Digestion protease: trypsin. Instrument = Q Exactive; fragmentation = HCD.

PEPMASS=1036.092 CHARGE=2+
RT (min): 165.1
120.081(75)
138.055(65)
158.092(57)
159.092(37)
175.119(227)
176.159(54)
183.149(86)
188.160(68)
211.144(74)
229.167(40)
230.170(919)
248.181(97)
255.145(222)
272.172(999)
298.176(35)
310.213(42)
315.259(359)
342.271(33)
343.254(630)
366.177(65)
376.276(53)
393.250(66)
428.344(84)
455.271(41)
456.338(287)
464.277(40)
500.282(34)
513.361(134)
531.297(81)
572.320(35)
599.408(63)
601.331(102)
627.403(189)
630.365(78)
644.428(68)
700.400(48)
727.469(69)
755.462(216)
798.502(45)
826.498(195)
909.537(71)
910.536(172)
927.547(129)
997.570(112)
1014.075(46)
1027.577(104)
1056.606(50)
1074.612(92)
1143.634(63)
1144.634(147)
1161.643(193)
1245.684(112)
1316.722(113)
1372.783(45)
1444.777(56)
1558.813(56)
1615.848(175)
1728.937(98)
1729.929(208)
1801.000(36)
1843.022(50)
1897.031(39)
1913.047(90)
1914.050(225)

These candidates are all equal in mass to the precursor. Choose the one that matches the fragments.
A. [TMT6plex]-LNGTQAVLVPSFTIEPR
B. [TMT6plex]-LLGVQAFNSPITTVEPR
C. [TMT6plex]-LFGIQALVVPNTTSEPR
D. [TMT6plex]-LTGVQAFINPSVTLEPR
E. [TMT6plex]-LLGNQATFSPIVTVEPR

Option E. Matched fragment ions of the b and y series: 5 for A, 11 for B, 5 for C, 5 for D and 23 for E.

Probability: 99%
Fragment matches: imm F 120.08, y1-NH3+ 158.09, y1+ 175.12, internal PI-CO 183.15, internal PI 211.14, cleaved tag 230.17, y2-NH3+ 255.15, y2+ 272.17, internal SPI 298.18, internal PIV 310.21, a1+ 315.26, b1+ 343.25, a2+ 428.34, b2+ 456.34, y4+ 500.28, b3+ 513.36, a4+ 599.41, y5+ 601.33, b4+ 627.40, y6+ 700.40, a5+ 727.47, b5+ 755.46, a6+ 798.50, b6+ 826.50, b7-H2O+ 909.54, y8+ 910.54, b7+ 927.55, y9+ 997.57, prec-NH3++ 1027.58, b8-H2O+ 1056.61, b8+ 1074.61, b9-H2O+ 1143.63, y10+ 1144.63, b9+ 1161.64, y11+ 1245.68, y12+ 1316.72, y13+ 1444.78, y14+ 1558.81, y15+ 1615.85, y16+ 1728.94